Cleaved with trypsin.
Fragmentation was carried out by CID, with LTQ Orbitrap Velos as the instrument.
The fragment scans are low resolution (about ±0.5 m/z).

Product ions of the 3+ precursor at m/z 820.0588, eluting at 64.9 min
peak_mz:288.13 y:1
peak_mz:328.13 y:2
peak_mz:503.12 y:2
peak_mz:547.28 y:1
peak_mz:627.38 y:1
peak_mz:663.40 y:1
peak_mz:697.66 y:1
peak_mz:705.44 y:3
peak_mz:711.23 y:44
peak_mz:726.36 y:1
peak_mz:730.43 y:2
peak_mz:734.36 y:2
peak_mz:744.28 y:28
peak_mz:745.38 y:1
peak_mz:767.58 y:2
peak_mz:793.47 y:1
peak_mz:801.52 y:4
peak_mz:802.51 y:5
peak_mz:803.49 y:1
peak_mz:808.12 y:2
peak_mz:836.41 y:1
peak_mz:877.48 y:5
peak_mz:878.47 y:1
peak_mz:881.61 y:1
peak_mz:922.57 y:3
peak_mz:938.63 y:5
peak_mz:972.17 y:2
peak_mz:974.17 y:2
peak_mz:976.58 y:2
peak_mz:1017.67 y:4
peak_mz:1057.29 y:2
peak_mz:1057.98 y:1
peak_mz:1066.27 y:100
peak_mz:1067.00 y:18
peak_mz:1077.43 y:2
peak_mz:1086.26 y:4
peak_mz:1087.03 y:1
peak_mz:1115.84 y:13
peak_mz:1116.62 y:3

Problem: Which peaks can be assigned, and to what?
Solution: 767.58 is y13(2+), 938.63 is y16(2+) +NID, 974.17 is y17(2+) +A, 1017.67 is y18(2+) +S, 1066.27 is y19(2+) +P, 711.23 is y19(3+), 1115.84 is y20(2+) +V, 744.28 is y20(3+), 328.13 is b3 +VEV, 1086.26 is b20(2+)

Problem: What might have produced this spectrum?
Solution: VEVPSANIDFWNHISSDGSDIR (near certain)

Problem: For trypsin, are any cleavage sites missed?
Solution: No.

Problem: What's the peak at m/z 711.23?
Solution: The identity of the m/z 711.23 peak is y19(3+): the last 19 residues (PSANIDFWNHISSDGSDIR), charge 3+.

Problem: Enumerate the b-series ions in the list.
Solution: b3 and b20.

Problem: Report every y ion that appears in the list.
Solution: y13, y16, y17, y18, y19 and y20.